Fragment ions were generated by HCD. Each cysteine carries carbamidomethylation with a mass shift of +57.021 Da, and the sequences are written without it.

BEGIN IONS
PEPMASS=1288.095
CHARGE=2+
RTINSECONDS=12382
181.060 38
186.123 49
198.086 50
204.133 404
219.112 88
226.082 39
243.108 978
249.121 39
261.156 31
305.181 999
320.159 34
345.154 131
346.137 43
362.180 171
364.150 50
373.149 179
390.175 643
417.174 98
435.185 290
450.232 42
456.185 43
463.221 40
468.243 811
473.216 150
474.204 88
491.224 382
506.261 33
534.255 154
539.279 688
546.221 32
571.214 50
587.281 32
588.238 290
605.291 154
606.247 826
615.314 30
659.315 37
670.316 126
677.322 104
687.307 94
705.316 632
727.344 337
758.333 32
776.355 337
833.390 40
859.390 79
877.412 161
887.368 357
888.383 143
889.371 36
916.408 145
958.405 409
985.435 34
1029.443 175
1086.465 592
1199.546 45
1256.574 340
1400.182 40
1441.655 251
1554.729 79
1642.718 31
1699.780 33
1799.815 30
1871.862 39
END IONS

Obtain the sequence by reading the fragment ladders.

The neutral mass calculated from the precursor m/z 1288.095 and charge 2+ is 2574.175 Da.

y series, reading in from the C-terminus, initial value water plus a proton (19.018):
y2 204.133: +185.115 = a mass that would fit G + K
y3 305.181: +101.048 = T
y4 468.243: +163.062 = Y
y5 539.279: +71.036 = A
y6 670.316: +131.037 = M
y7 727.344: +57.028 = G
y8 887.368: +160.024 = C(+57.02)
y9 958.405: +71.037 = A
y10 1029.443: +71.038 = A
y11 1086.465: +57.022 = G
y12 1199.546: +113.081 = L/I
y13 1256.574: +57.028 = G
y15 1441.655: +185.081 = a mass that would fit A + N, or G + Q
y16 1554.729: +113.074 = L/I
y? 1799.815: +245.086 = a mass that would fit M + N
What is left from the last y ion to MH+: 775.37 = unidentified residues

b-ion series, N-terminus onward, starting at 1.007 (a proton):
b2 243.108: +242.101 = a mass that would fit N + Q
b3 390.175: +147.067 = F
b4 491.224: +101.049 = T
b5 606.247: +115.023 = D
b6 705.316: +99.069 = V
b7 776.355: +71.039 = A

The steps fix [242.101 Da]FTDVA[245.086 Da]L[185.081 Da]GLGAACGMAYT[185.115 Da], where a mass stands for residues that they leave open. Each L may be isoleucine.

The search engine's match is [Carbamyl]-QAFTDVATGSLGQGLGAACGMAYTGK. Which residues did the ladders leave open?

Gap 242.101 -> [Carbamyl]-QA (242.102)
Gap 245.086 -> TGS (245.101)
Gap 185.081 -> GQ (185.080)
Gap 185.115 -> GK (185.116)
The whole peptide comes to 2574.184 Da, against 2574.175 measured.

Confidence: secure
Fragment matches:
- 186.12: y2-H2O
- 204.13: y2
- 219.11: internal AF
- 226.08: b2-NH3
- 243.11: b2
- 249.12: internal FT
- 305.18: y3
- 320.16: internal AFT
- 346.14: internal FTD-H2O
- 362.18: a3
- 364.15: internal FTD
- 373.15: b3-NH3
- 390.18: b3
- 435.19: internal AFTD
- 450.23: y4-H2O
- 468.24: y4
- 473.22: b4-H2O
- 491.22: b4
- 539.28: y5
- 588.24: b5-H2O
- 606.25: b5
- 670.32: y6
- 677.32: a6
- 687.31: b6-H2O
- 705.32: b6
- 727.34: y7
- 758.33: b7-H2O
- 776.36: b7
- 859.39: b8-H2O
- 887.37: y8
- 916.41: b9-H2O
- 958.41: y9
- 1029.44: y10
- 1086.47: y11
- 1199.55: y12
- 1256.57: y13
- 1441.66: y15
- 1554.73: y16
- 1799.82: y19